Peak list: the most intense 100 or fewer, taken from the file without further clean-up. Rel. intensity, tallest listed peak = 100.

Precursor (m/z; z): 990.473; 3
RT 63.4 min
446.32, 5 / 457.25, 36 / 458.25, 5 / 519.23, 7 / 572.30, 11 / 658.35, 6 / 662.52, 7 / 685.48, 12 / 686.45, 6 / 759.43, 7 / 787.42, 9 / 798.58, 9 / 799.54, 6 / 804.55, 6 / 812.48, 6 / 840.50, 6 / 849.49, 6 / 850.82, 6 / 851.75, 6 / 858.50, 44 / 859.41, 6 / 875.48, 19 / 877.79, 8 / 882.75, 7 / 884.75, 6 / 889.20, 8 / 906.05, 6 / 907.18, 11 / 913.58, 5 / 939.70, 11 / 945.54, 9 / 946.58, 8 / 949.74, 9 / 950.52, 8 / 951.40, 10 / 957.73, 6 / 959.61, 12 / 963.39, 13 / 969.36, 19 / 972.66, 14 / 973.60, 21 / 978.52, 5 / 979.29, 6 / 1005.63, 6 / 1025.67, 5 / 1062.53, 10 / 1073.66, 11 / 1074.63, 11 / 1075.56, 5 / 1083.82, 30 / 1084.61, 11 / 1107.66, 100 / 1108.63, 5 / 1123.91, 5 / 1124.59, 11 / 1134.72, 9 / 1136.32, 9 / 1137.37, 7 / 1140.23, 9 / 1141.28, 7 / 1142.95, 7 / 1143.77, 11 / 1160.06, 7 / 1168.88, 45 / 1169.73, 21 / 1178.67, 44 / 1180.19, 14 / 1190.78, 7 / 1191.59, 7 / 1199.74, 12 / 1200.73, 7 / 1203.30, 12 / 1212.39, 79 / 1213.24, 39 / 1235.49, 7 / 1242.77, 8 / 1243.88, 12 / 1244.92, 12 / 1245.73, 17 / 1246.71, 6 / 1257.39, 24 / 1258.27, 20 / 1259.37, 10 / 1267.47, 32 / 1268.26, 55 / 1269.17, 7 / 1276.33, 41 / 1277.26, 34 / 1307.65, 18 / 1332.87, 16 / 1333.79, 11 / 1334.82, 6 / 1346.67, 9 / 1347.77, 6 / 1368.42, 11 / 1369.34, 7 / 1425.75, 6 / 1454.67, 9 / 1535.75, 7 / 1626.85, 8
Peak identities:
y4 457.25
y5 572.30
y6 685.48
y7 798.58
y8 945.54
y9 1073.66
y11 1245.73
y12 1346.67
y19 2+ 1083.82
y20 2+ 1140.23
y21 2+ 1168.88
y22 2+ 1212.39
y23 2+ 1276.33
y24 2+ 1332.87
y24 3+ 889.20
y25 2+ 1368.42
b8 804.55
b9 951.40
b15 2+ 812.48
b22 2+ 1199.74
b23 2+ 1257.39
y19-H2O 2+ 1074.63
y22-H2O 2+ 1203.30
b8-NH3 787.42
y4 isotope 458.25
y6 isotope 686.45
y7 isotope 799.54
y11 isotope 1246.71
y12 isotope 1347.77
Candidates: {"YAAIQSGIM[Oxidation]STIHAYTGDQM[Oxidation]ILDGPQR": "near certain"}
Molecular formula: C127H201N35O43S2; Intensity explained: 34%; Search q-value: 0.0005; Precursor neutral mass: 2968.397 Da

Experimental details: Digestion enzyme: trypsin. Which instrument and fragmentation? LTQ Orbitrap Velos and CID. Low-resolution MS/MS; allow 0.5 m/z on fragment masses.